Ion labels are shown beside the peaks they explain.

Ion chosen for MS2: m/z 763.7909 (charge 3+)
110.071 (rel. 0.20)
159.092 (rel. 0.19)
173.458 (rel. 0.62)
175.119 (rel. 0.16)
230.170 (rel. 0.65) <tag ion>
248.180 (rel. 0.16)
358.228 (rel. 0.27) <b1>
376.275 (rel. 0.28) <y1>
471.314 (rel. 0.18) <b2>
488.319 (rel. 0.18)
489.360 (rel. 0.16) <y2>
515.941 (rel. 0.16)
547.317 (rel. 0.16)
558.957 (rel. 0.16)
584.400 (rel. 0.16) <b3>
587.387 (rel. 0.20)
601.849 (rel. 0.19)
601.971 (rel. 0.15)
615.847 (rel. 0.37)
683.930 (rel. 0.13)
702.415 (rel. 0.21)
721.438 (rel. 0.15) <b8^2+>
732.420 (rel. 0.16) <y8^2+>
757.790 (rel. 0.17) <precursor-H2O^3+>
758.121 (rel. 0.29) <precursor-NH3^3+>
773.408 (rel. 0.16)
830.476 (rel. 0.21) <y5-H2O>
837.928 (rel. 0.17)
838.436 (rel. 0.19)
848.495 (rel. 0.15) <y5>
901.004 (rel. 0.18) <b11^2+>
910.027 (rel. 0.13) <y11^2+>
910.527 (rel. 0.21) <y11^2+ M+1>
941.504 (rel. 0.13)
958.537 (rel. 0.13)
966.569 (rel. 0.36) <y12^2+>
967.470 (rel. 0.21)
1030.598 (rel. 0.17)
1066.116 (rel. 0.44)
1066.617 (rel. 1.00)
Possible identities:
- (tmt)-QIILEK(tmt)EETEELK(tmt) [0.99]
Molecular formula: C94[13C]12H180N19[15N]3O32
Calculated mass: 2288.3448 Da
Species: Homo sapiens
Measured neutral mass: 2288.351 Da

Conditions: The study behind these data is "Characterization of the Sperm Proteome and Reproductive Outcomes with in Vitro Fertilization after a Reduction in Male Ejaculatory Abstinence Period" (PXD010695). Species sampled: Homo sapiens. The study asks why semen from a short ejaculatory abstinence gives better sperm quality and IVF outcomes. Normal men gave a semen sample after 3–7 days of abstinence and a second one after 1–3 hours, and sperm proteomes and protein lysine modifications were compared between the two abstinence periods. Peptides were produced with trypsin as the protease. The peptide ions were fragmented by HCD; the mass spectrometer was Orbitrap Fusion.